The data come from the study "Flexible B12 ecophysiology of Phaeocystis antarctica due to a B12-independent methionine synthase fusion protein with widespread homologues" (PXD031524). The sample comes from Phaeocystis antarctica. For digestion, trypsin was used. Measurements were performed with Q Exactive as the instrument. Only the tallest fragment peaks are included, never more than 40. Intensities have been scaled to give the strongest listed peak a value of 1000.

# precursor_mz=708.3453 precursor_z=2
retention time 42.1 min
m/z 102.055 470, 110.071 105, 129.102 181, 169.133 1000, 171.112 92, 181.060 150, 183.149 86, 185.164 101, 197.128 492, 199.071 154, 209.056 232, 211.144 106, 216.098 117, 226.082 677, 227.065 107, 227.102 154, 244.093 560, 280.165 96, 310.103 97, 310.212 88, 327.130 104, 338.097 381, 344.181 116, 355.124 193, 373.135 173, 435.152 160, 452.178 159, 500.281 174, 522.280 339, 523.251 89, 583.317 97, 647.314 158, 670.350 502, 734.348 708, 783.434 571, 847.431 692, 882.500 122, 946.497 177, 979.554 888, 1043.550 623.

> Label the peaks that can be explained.
344.181 [y3], 500.281 [y4], 647.314 [y5], 734.348 [y6], 847.431 [y7], 946.497 [y8], 1043.550 [y9], 522.280 [y9(2+)], 244.093 [b2], 373.135 [b3], 583.317 [y5-CH4SO], 670.350 [y6-CH4SO], 783.434 [y7-CH4SO], 882.500 [y8-CH4SO], 979.554 [y9-CH4SO], 226.082 [b2-H2O], 227.065 [b2-NH3], 355.124 [b3-H2O], 452.178 [b4-H2O], 102.055 [a1], 216.098 [a2], 169.133 [int(PV-CO)], 183.149 [int(PL-CO)], 197.128 [int(PV)], 211.144 [int(PL)], 227.102 [int(EP)], 310.212 [int(PVL)]

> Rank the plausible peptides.
ENEPVLSM[Oxidation]RPLD, probability 0.99

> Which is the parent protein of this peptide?
Photosystem II CP43 reaction center protein (psbC, G9FIC1), residues 460 to 471.

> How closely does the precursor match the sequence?
The calculated m/z comes out at 708.3454, for an error of -0.1 ppm.